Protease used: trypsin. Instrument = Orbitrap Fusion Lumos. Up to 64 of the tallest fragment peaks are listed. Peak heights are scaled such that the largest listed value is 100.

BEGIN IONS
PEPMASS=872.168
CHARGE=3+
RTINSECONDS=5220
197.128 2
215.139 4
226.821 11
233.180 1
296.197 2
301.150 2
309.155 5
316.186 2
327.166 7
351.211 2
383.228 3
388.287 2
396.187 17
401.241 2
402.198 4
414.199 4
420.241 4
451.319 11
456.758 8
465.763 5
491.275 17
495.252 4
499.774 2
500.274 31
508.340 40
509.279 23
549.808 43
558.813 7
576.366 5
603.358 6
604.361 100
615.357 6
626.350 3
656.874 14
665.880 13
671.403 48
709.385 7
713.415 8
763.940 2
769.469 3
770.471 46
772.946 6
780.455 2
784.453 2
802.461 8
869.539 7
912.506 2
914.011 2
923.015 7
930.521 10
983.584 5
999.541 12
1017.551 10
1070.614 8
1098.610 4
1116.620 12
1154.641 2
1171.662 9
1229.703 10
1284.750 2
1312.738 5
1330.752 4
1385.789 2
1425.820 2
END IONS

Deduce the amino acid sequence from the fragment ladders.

Since the precursor at m/z 872.168 has charge 3+, its neutral mass is 2613.482 Da.

y ions in order from the C-terminus, measured from water plus a proton (19.018):
y1 451.319: +432.301 = K(+304.21)
y2 508.340: +57.021 = G
y3 671.403: +163.063 = Y
y4 770.471: +99.068 = V
y5 869.539: +99.068 = V
y6 983.584: +114.045 = N
y7 1070.614: +87.030 = S
y8 1171.662: +101.048 = T
y9 1284.750: +113.088 = L/I
y10 1385.789: +101.039 = T
The last y ion falls 1228.70 short of MH+, which corresponds to a gap that this step does not resolve

Stepping through the b ions from the N-terminus, beginning from a proton (1.007):
b1 420.241: +419.234 = D with the terminal +304.21
b2 491.275: +71.034 = A
b3 604.361: +113.086 = L/I
b5 802.461: +198.100 = possibly P + T (order not shown)
b6 930.521: +128.060 = Q
b7 1017.551: +87.030 = S
b8 1116.620: +99.069 = V
b9 1229.703: +113.083 = L/I
b10 1330.752: +101.049 = T

From these steps alone: [TMTpro]-DAL[gap 198.100]QSVLTLTSNVVYGK[TMTpro]. I and L are not distinguished.

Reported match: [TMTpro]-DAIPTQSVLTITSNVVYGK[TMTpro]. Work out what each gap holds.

198.100: PT, 198.100 by calculation
Calculated mass 2613.487 Da; observed 2613.482 Da.

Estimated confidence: very strong
Fragment assignments: 197.128 -> LT-H2O internal | 215.139 -> LT internal | 301.150 -> SNV internal | 309.155 -> PTQ-H2O internal | 316.186 -> TIT internal | 327.166 -> PTQ internal | 383.228 -> AIPT internal | 401.241 -> SVLT internal | 402.198 -> TSNV internal | 414.199 -> PTQS internal | 420.241 -> b1+ | 451.319 -> y1+ | 491.275 -> b2+ | 508.340 -> y2+ | 576.366 -> a3+ | 604.361 -> b3+ | 626.350 -> PTQSVL internal | 671.403 -> y3+ | 770.471 -> y4+ | 784.453 -> b5-H2O+ | 802.461 -> b5+ | 869.539 -> y5+ | 912.506 -> b6-H2O+ | 930.521 -> b6+ | 983.584 -> y6+ | 999.541 -> b7-H2O+ | 1017.551 -> b7+ | 1070.614 -> y7+ | 1098.610 -> b8-H2O+ | 1116.620 -> b8+ | 1154.641 -> y8-NH3+ | 1171.662 -> y8+ | 1229.703 -> b9+ | 1284.750 -> y9+ | 1312.738 -> b10-H2O+ | 1330.752 -> b10+ | 1385.789 -> y10+ | 1425.820 -> b11-H2O+